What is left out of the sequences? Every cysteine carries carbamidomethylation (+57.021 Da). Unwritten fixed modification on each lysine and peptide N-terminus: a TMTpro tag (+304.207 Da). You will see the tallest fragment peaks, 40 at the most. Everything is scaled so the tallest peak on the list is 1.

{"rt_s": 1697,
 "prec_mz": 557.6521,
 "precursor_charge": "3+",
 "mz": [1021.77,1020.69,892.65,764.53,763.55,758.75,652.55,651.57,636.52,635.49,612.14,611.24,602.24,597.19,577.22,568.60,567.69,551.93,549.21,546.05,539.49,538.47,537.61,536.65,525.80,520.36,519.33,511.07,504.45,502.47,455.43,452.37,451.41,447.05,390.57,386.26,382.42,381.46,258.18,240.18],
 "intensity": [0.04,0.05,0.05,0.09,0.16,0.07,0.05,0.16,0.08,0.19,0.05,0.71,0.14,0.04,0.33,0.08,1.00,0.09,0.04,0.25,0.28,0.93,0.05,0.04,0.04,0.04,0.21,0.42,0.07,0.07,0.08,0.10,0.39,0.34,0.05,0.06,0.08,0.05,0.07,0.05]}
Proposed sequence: QAMQEQLSK - very high, 99%
Modified residues: only the fixed ones
Elemental formula: C59[13C]14H125N15[15N]4O22S
Matched intensity: 78%
Bond coverage: 7 of 8
From protein: U3 small nucleolar RNA-associated protein 14 homolog A (UTP14A, Q9BVJ6)
Organism: Homo sapiens
Peaks accounted for:
381.46	y4-18^2
382.42	b4^2
390.57	y4^2
447.05	b5^2
451.41	y1
452.37	y1 isotope
504.45	b2
511.07	b6^2
538.47	y2
539.49	y2 isotope
551.93	parent-18^3
567.69	b7^2
602.24	b8-18^2
611.24	b8^2
635.49	b3
636.52	b3 isotope
651.57	y3
652.55	y3 isotope
763.55	b4
764.53	b4 isotope
892.65	b5
1020.69	b6
1021.77	b6 isotope

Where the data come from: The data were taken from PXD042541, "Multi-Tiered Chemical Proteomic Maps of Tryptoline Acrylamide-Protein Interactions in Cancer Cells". organism=Homo sapiens. Human cancer cells treated with alkynylated stereoprobes; labelled proteins enriched and analysed by multiplexed chemoproteomic LC-MS/MS on Orbitrap Fusion/Eclipse. Sample conditions: strain: Ramos; material: cells. The sample was digested using trypsin. Fragmented using CID. Fragments were measured at unit resolution, so match them within 0.5 m/z.